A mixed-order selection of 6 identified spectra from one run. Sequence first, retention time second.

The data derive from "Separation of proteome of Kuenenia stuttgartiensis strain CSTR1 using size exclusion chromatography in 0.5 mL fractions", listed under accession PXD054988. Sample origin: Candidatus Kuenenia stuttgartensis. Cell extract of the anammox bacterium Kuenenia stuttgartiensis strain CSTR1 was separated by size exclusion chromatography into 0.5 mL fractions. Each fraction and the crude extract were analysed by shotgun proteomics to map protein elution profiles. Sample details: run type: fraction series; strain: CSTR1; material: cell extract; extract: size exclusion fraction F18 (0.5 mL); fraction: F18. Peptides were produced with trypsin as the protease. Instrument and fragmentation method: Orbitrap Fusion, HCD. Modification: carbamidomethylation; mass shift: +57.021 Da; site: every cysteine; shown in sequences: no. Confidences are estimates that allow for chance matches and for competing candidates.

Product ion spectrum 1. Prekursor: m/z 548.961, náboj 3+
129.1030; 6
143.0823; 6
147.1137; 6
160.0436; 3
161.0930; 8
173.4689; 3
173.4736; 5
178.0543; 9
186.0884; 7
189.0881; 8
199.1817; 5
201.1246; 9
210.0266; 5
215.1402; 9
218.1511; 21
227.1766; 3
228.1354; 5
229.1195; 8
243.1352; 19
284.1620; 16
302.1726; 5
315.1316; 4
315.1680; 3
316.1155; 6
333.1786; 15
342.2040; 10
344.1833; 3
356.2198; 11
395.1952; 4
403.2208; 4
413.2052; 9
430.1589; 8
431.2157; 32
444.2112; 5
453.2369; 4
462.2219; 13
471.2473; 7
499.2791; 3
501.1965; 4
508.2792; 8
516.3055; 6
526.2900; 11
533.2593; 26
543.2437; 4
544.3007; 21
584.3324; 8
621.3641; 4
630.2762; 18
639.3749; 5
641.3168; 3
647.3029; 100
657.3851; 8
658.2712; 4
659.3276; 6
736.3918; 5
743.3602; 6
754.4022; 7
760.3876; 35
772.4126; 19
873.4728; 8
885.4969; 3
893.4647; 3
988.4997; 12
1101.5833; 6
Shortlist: {"STLEILDIINAEDAK": "almost certain, 99%"}
Fragment matches:
129.1030; 6 y1-18
143.0823; 6 unassigned
147.1137; 6 y1
160.0436; 3 unassigned
161.0930; 8 a2
173.4689; 3 unassigned
173.4736; 5 unassigned
178.0543; 9 unassigned
186.0884; 7 internal NA
189.0881; 8 b2
199.1817; 5 internal IL-28
201.1246; 9 y2-17
210.0266; 5 unassigned
215.1402; 9 internal TL
218.1511; 21 y2
227.1766; 3 internal IL
228.1354; 5 internal IN
229.1195; 8 internal LD
243.1352; 19 internal LE
284.1620; 16 b3-18
302.1726; 5 b3
315.1316; 4 internal NAE
315.1680; 3 y3-18
316.1155; 6 internal AED
333.1786; 15 y3
342.2040; 10 internal ILD
344.1833; 3 internal TLE
356.2198; 11 internal LEI
395.1952; 4 unassigned
403.2208; 4 a4
413.2052; 9 b4-18
430.1589; 8 internal NAED
431.2157; 32 b4
444.2112; 5 y4-18
453.2369; 4 unassigned
462.2219; 13 y4
471.2473; 7 internal EILD
499.2791; 3 unassigned
501.1965; 4 unassigned
508.2792; 8 unassigned
516.3055; 6 a5
526.2900; 11 b5-18
533.2593; 26 y5
543.2437; 4 unassigned
544.3007; 21 b5
584.3324; 8 unassigned
621.3641; 4 unassigned
630.2762; 18 y6-17
639.3749; 5 b6-18
641.3168; 3 unassigned
647.3029; 100 y6
657.3851; 8 b6
658.2712; 4 unassigned
659.3276; 6 unassigned
736.3918; 5 unassigned
743.3602; 6 y7-17
754.4022; 7 b7-18
760.3876; 35 y7
772.4126; 19 b7
873.4728; 8 y8
885.4969; 3 b8
893.4647; 3 unassigned
988.4997; 12 y9
1101.5833; 6 y10
Recorded at 32.8 min

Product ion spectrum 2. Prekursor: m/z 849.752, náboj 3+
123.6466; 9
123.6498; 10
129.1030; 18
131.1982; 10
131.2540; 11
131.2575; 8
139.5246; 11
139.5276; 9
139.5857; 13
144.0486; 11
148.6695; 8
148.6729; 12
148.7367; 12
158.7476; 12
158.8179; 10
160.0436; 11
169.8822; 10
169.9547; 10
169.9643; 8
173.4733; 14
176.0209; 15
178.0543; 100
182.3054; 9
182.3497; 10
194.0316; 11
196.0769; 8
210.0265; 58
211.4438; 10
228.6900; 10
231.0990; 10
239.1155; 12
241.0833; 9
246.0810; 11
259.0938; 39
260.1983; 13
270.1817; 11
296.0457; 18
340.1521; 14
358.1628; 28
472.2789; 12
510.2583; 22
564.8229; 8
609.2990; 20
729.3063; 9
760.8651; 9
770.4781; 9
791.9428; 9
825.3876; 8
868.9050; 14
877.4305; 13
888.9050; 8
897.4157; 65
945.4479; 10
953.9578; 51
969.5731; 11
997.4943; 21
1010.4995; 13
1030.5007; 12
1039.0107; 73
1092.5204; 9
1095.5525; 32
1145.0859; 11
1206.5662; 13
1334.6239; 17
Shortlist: {"EEVIGLLGSESVQNSQSQEKEEK": "almost certain, 99%"}
Fragment matches:
123.6466; 9 unassigned
123.6498; 10 unassigned
129.1030; 18 y1-18
131.1982; 10 unassigned
131.2540; 11 unassigned
131.2575; 8 unassigned
139.5246; 11 unassigned
139.5276; 9 unassigned
139.5857; 13 unassigned
144.0486; 11 unassigned
148.6695; 8 unassigned
148.6729; 12 unassigned
148.7367; 12 unassigned
158.7476; 12 unassigned
158.8179; 10 unassigned
160.0436; 11 unassigned
169.8822; 10 unassigned
169.9547; 10 unassigned
169.9643; 8 unassigned
173.4733; 14 unassigned
176.0209; 15 unassigned
178.0543; 100 unassigned
182.3054; 9 unassigned
182.3497; 10 unassigned
194.0316; 11 unassigned
196.0769; 8 unassigned
210.0265; 58 unassigned
211.4438; 10 unassigned
228.6900; 10 unassigned
231.0990; 10 a2
239.1155; 12 unassigned
241.0833; 9 b2-18
246.0810; 11 unassigned
259.0938; 39 b2
260.1983; 13 unassigned
270.1817; 11 internal VIG
296.0457; 18 unassigned
340.1521; 14 b3-18
358.1628; 28 b3
472.2789; 12 unassigned
510.2583; 22 b5-18
564.8229; 8 unassigned
609.2990; 20 unassigned
729.3063; 9 unassigned
760.8651; 9 y13(2+)
770.4781; 9 unassigned
791.9428; 9 unassigned
825.3876; 8 y14(2+)
868.9050; 14 y15(2+)
877.4305; 13 y7
888.9050; 8 y16-17(2+)
897.4157; 65 y16(2+)
945.4479; 10 y17-17(2+)
953.9578; 51 y17(2+)
969.5731; 11 unassigned
997.4943; 21 unassigned
1010.4995; 13 y18(2+)
1030.5007; 12 y19-17(2+)
1039.0107; 73 y19(2+)
1092.5204; 9 y9
1095.5525; 32 y20(2+)
1145.0859; 11 y21(2+)
1206.5662; 13 y10
1334.6239; 17 y11
Recorded at 22.4 min

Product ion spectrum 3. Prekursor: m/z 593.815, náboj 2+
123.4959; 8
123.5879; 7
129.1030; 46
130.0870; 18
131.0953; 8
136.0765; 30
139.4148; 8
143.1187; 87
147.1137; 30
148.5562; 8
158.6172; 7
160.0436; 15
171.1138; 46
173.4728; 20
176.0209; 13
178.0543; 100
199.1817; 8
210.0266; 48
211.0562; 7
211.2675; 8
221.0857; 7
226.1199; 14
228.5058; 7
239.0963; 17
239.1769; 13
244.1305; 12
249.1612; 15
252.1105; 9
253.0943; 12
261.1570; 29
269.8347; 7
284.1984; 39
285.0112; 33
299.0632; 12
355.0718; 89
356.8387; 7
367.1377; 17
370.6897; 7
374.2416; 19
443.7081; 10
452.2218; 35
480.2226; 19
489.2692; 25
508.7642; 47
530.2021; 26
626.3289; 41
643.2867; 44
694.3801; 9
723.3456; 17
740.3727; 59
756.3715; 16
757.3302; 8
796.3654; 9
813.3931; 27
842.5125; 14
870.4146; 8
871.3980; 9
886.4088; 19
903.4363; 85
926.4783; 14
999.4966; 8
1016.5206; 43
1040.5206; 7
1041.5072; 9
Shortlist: {"GLLYNHDINK": "almost certain, 99%"}
Fragment matches:
123.4959; 8 unassigned
123.5879; 7 unassigned
129.1030; 46 y1-18
130.0870; 18 y1-17
131.0953; 8 unassigned
136.0765; 30 imm Y
139.4148; 8 unassigned
143.1187; 87 a2
147.1137; 30 y1
148.5562; 8 unassigned
158.6172; 7 unassigned
160.0436; 15 unassigned
171.1138; 46 b2
173.4728; 20 unassigned
176.0209; 13 unassigned
178.0543; 100 unassigned
199.1817; 8 unassigned
210.0266; 48 unassigned
211.0562; 7 unassigned
211.2675; 8 unassigned
221.0857; 7 unassigned
226.1199; 14 unassigned
228.5058; 7 unassigned
239.0963; 17 unassigned
239.1769; 13 unassigned
244.1305; 12 y2-17
249.1612; 15 unassigned
252.1105; 9 internal NH
253.0943; 12 internal HD
261.1570; 29 y2
269.8347; 7 unassigned
284.1984; 39 b3
285.0112; 33 unassigned
299.0632; 12 unassigned
355.0718; 89 unassigned
356.8387; 7 unassigned
367.1377; 17 internal NHD
370.6897; 7 y6(2+)
374.2416; 19 y3
443.7081; 10 y7-17(2+)
452.2218; 35 y7(2+)
480.2226; 19 internal NHDI
489.2692; 25 y4
508.7642; 47 y8(2+)
530.2021; 26 internal YNHD
626.3289; 41 y5
643.2867; 44 unassigned
694.3801; 9 unassigned
723.3456; 17 y6-17
740.3727; 59 y6
756.3715; 16 unassigned
757.3302; 8 unassigned
796.3654; 9 b7-17
813.3931; 27 b7
842.5125; 14 unassigned
870.4146; 8 unassigned
871.3980; 9 unassigned
886.4088; 19 y7-17
903.4363; 85 y7
926.4783; 14 b8
999.4966; 8 y8-17
1016.5206; 43 y8
1040.5206; 7 b9
1041.5072; 9 unassigned
Recorded at 18.4 min

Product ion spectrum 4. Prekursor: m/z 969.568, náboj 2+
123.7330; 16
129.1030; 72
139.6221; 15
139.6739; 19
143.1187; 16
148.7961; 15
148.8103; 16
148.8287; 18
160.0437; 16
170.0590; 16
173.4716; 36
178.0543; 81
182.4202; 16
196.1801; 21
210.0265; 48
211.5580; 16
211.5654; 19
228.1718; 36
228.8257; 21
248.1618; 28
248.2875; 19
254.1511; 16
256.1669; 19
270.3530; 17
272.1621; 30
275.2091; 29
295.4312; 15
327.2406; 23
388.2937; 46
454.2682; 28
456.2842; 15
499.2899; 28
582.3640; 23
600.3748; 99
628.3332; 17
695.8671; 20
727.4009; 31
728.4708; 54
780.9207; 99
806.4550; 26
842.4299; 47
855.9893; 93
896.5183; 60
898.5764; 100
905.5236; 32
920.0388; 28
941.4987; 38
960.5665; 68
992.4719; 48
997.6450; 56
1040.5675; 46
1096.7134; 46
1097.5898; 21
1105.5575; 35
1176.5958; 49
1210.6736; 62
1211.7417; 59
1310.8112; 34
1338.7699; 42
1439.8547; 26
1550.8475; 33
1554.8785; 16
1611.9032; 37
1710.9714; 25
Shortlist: {"VKVGDEVDVVGIKPDIKK": "almost certain, 99%"}
Fragment matches:
123.7330; 16 unassigned
129.1030; 72 y1-18
139.6221; 15 unassigned
139.6739; 19 unassigned
143.1187; 16 unassigned
148.7961; 15 unassigned
148.8103; 16 unassigned
148.8287; 18 unassigned
160.0437; 16 unassigned
170.0590; 16 unassigned
173.4716; 36 unassigned
178.0543; 81 unassigned
182.4202; 16 unassigned
196.1801; 21 unassigned
210.0265; 48 unassigned
211.5580; 16 unassigned
211.5654; 19 unassigned
228.1718; 36 b2
228.8257; 21 unassigned
248.1618; 28 unassigned
248.2875; 19 unassigned
254.1511; 16 unassigned
256.1669; 19 internal VVG
270.3530; 17 unassigned
272.1621; 30 unassigned
275.2091; 29 y2
295.4312; 15 unassigned
327.2406; 23 b3
388.2937; 46 y3
454.2682; 28 internal IKPD
456.2842; 15 unassigned
499.2899; 28 b5
582.3640; 23 y5-18
600.3748; 99 y5
628.3332; 17 b6
695.8671; 20 unassigned
727.4009; 31 b7
728.4708; 54 y6
780.9207; 99 unassigned
806.4550; 26 y15(2+)
842.4299; 47 b8
855.9893; 93 y16(2+)
896.5183; 60 b17(2+)
898.5764; 100 y8
905.5236; 32 unassigned
920.0388; 28 y17(2+)
941.4987; 38 b9
960.5665; 68 p-18(2+)
992.4719; 48 unassigned
997.6450; 56 y9
1040.5675; 46 b10
1096.7134; 46 y10
1097.5898; 21 b11
1105.5575; 35 unassigned
1176.5958; 49 unassigned
1210.6736; 62 b12
1211.7417; 59 y11
1310.8112; 34 y12
1338.7699; 42 b13
1439.8547; 26 y13
1550.8475; 33 b15
1554.8785; 16 y14
1611.9032; 37 y15
1710.9714; 25 y16
Recorded at 22.1 min

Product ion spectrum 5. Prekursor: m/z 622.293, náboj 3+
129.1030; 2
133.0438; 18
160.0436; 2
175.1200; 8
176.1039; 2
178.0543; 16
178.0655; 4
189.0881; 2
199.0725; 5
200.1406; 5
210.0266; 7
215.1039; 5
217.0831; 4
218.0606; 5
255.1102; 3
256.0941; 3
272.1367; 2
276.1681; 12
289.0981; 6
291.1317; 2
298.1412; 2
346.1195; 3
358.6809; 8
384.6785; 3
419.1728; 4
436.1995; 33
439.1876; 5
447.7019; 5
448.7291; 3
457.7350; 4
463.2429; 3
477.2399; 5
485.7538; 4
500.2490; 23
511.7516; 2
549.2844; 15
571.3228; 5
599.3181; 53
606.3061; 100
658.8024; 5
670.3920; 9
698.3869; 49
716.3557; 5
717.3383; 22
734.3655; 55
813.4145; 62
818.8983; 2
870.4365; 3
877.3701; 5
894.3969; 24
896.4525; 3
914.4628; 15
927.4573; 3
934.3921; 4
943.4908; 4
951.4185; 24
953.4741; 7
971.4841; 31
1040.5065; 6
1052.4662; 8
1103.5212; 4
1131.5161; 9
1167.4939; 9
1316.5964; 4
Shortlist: {"DRVEVVDTGCQGLCTR": "almost certain, 99%"}
Fragment matches:
129.1030; 2 unassigned
133.0438; 18 imm C(cam)
160.0436; 2 unassigned
175.1200; 8 y1
176.1039; 2 unassigned
178.0543; 16 unassigned
178.0655; 4 unassigned
189.0881; 2 internal DT-28
199.0725; 5 internal DT-18
200.1406; 5 unassigned
210.0266; 7 unassigned
215.1039; 5 internal VD
217.0831; 4 internal DT
218.0606; 5 internal GC
255.1102; 3 b2-17
256.0941; 3 unassigned
272.1367; 2 b2
276.1681; 12 y2
289.0981; 6 internal CQ
291.1317; 2 unassigned
298.1412; 2 unassigned
346.1195; 3 internal GCQ
358.6809; 8 y6-18(2+)
384.6785; 3 unassigned
419.1728; 4 y3-17
436.1995; 33 y3
439.1876; 5 y7-17(2+)
447.7019; 5 y7(2+)
448.7291; 3 b8-18(2+)
457.7350; 4 b8(2+)
463.2429; 3 unassigned
477.2399; 5 b9-18(2+)
485.7538; 4 unassigned
500.2490; 23 b4
511.7516; 2 unassigned
549.2844; 15 y4
571.3228; 5 a5
599.3181; 53 b5
606.3061; 100 y5
658.8024; 5 b12(2+)
670.3920; 9 a6
698.3869; 49 b6
716.3557; 5 y6-18
717.3383; 22 y6-17
734.3655; 55 y6
813.4145; 62 b7
818.8983; 2 unassigned
870.4365; 3 unassigned
877.3701; 5 y7-17
894.3969; 24 y7
896.4525; 3 b8-18
914.4628; 15 b8
927.4573; 3 unassigned
934.3921; 4 y8-17
943.4908; 4 a9
951.4185; 24 y8
953.4741; 7 b9-18
971.4841; 31 b9
1040.5065; 6 unassigned
1052.4662; 8 y9
1103.5212; 4 a10
1131.5161; 9 b10
1167.4939; 9 y10
1316.5964; 4 b12
Recorded at 19.1 min

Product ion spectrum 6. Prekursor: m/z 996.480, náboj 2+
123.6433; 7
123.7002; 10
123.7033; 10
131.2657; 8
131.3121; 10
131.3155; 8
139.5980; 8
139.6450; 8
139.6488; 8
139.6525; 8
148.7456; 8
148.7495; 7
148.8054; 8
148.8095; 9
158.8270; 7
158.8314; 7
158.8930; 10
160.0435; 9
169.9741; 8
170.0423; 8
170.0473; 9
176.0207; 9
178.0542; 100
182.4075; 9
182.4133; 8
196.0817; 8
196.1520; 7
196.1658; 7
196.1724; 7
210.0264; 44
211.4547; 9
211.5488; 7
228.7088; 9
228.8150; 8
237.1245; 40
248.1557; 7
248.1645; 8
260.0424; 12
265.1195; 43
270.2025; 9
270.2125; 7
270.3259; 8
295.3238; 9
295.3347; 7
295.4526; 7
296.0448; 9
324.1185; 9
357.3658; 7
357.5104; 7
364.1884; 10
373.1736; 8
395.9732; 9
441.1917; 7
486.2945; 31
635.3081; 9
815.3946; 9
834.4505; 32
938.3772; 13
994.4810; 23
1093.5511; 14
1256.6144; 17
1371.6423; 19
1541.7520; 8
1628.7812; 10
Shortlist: {"TYVSGLDYVCPNHPEIK": "almost certain, 99%"}
Fragment matches:
123.6433; 7 unassigned
123.7002; 10 unassigned
123.7033; 10 unassigned
131.2657; 8 unassigned
131.3121; 10 unassigned
131.3155; 8 unassigned
139.5980; 8 unassigned
139.6450; 8 unassigned
139.6488; 8 unassigned
139.6525; 8 unassigned
148.7456; 8 unassigned
148.7495; 7 unassigned
148.8054; 8 unassigned
148.8095; 9 unassigned
158.8270; 7 unassigned
158.8314; 7 unassigned
158.8930; 10 unassigned
160.0435; 9 unassigned
169.9741; 8 unassigned
170.0423; 8 unassigned
170.0473; 9 unassigned
176.0207; 9 unassigned
178.0542; 100 unassigned
182.4075; 9 unassigned
182.4133; 8 unassigned
196.0817; 8 unassigned
196.1520; 7 unassigned
196.1658; 7 unassigned
196.1724; 7 unassigned
210.0264; 44 unassigned
211.4547; 9 unassigned
211.5488; 7 unassigned
228.7088; 9 unassigned
228.8150; 8 unassigned
237.1245; 40 a2
248.1557; 7 unassigned
248.1645; 8 unassigned
260.0424; 12 unassigned
265.1195; 43 b2
270.2025; 9 unassigned
270.2125; 7 unassigned
270.3259; 8 unassigned
295.3238; 9 unassigned
295.3347; 7 unassigned
295.4526; 7 unassigned
296.0448; 9 unassigned
324.1185; 9 unassigned
357.3658; 7 unassigned
357.5104; 7 unassigned
364.1884; 10 b3
373.1736; 8 internal SGLD
395.9732; 9 unassigned
441.1917; 7 unassigned
486.2945; 31 y4
635.3081; 9 unassigned
815.3946; 9 unassigned
834.4505; 32 y7
938.3772; 13 unassigned
994.4810; 23 y8
1093.5511; 14 y9
1256.6144; 17 y10
1371.6423; 19 y11
1541.7520; 8 y13
1628.7812; 10 y14
Recorded at 23.2 min